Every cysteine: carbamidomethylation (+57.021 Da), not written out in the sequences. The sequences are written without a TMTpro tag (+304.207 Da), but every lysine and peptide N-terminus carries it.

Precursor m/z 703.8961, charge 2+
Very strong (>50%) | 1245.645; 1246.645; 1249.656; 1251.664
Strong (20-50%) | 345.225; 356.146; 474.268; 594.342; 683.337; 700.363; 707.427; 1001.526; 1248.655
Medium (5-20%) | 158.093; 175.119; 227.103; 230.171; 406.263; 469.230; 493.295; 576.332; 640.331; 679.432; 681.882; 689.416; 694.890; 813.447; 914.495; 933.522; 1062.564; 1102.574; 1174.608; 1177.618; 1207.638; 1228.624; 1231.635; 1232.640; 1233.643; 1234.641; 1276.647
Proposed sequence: TSTIPEELGR
Probability: 99%
Competing matches: nothing close
PTMs: only the fixed ones
Matched intensity: 42%
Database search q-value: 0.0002
Neutral mass: 1405.778 Da
Residues the ladder does not order: P5-E6, L8-G9
Fragment annotation: 175.119: y1; 345.225: y3; 474.268: y4; 700.363: y6; 813.447: y7; 914.495: y8; 1001.526: y9; 406.263: b1; 493.295: b2; 594.342: b3; 707.427: b4; 933.522: b6; 1062.564: b7; 158.093: y1-NH3; 683.337: y6-NH3; 576.332: b3-H2O; 689.416: b4-H2O; 679.432: a4; 694.890: precursor-H2O 2+; 356.146: internal PEE; 469.230: internal IPEE

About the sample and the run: This one is from Mus musculus. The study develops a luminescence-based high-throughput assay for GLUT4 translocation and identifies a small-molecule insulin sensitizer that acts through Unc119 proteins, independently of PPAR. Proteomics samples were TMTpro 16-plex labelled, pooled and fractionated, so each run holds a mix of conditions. Recorded for this sample: multiplex: pooled TMTpro-16plex channels of mixed experimental conditions. Proteolysis: trypsin. Measured on Orbitrap Eclipse (HCD).